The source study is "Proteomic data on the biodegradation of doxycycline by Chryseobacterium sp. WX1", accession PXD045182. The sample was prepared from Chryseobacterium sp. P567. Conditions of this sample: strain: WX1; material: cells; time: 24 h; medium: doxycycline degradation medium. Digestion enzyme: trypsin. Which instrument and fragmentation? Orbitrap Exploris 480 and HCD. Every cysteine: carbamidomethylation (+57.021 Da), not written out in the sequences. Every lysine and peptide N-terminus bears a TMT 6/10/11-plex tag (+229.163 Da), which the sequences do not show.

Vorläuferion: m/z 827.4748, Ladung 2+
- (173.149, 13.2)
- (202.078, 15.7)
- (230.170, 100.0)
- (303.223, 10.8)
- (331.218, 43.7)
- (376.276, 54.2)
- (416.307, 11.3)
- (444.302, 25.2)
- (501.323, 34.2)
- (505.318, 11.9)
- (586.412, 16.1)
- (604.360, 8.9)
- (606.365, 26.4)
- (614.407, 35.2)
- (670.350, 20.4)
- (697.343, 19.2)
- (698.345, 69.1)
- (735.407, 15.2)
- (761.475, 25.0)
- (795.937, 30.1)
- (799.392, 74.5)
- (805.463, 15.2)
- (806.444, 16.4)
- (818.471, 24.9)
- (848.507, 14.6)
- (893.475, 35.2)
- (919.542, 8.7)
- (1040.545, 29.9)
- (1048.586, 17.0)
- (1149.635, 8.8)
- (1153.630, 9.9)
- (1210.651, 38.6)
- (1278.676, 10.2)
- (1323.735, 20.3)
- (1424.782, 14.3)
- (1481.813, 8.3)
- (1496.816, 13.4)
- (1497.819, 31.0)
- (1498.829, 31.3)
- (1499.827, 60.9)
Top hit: TIGLFSAETEK - high, 99%
Modifications: only the fixed ones
Molecular formula: C69[13C]8H126N14[15N]2O23
Calculated mass: 1652.9391 Da
Explained intensity: 60%
Bond coverage: 10 of 10
From protein: Pyridoxal phosphate homeostasis protein (EU348_08170, A0A411DLC6)
Specificity: one end was not made by the enzyme
Annotation:
230.170: whole tag
303.223: a(1)
331.218: b(1)
376.276: y(1)
416.307: a(2)
444.302: b(2)
501.323: b(3)
505.318: y(2)
586.412: a(4)
606.365: y(3)
614.407: b(4)
735.407: y(4)
761.475: b(5)
806.444: y(5)
818.471: precursor-18^2
848.507: b(6)
893.475: y(6)
919.542: b(7)
1040.545: y(7)
1048.586: b(8)
1149.635: b(9)
1153.630: y(8)
1210.651: y(9)
1278.676: b(10)
1323.735: y(10)